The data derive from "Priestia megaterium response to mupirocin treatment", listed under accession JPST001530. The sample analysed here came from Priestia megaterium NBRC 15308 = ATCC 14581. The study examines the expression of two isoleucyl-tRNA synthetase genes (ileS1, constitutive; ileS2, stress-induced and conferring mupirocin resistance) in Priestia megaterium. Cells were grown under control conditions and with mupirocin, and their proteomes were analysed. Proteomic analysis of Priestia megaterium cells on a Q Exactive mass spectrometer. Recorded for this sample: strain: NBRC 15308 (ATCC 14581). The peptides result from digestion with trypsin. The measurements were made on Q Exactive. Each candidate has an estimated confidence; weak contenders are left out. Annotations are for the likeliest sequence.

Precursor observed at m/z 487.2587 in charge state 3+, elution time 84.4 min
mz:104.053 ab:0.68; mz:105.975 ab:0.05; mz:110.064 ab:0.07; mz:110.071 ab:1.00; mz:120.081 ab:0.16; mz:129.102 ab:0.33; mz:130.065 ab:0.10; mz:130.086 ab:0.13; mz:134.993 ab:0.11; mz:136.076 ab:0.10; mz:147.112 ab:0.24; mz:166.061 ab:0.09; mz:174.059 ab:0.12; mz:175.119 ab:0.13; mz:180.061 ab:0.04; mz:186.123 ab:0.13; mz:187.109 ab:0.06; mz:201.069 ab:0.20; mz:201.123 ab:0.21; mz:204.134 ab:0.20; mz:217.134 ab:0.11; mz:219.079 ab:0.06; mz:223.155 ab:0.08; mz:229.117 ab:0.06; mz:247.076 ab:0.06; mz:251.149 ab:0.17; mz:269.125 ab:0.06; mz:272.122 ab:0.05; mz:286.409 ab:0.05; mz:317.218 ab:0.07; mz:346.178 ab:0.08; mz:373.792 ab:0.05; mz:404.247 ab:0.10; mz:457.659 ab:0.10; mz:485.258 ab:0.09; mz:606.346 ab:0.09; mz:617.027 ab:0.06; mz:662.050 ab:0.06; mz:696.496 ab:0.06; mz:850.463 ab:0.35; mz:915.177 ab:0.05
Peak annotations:
m/z 147.112: y1 +K
m/z 204.134: y2 +G
m/z 317.218: y3 +L
m/z 404.247: y4 +S
m/z 606.346: y6 +TT
m/z 850.463: y8 +PF
m/z 247.076: b2 +MD
m/z 129.102: y1-H2O
m/z 130.086: y1-NH3
m/z 186.123: y2-H2O
m/z 187.109: y2-NH3
m/z 485.258: y9-H2O++
m/z 219.079: a2
m/z 201.123: int. SL
m/z 223.155: int. LH-CO
m/z 229.117: int. DL
m/z 251.149: int. LH
m/z 346.178: int. PFT
m/z 104.053: Imm-M
m/z 110.071: Imm-H
m/z 120.081: Imm-F
Ranking: {"MDLLHPFTTSLGK": "firm"}
Modifications: none
Chemical formula: C66H106N16O19S
Calculated monoisotopic mass: 1458.7541 Da
Precursor error: +0.1 ppm
Matched intensity: 72%
Backbone bonds with an ion: 7 of 12
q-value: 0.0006
Taxon: Priestia megaterium
Measured neutral mass: 1458.754 Da
Residues whose order the peaks leave open: M1-D2, L3-H5, P6-F7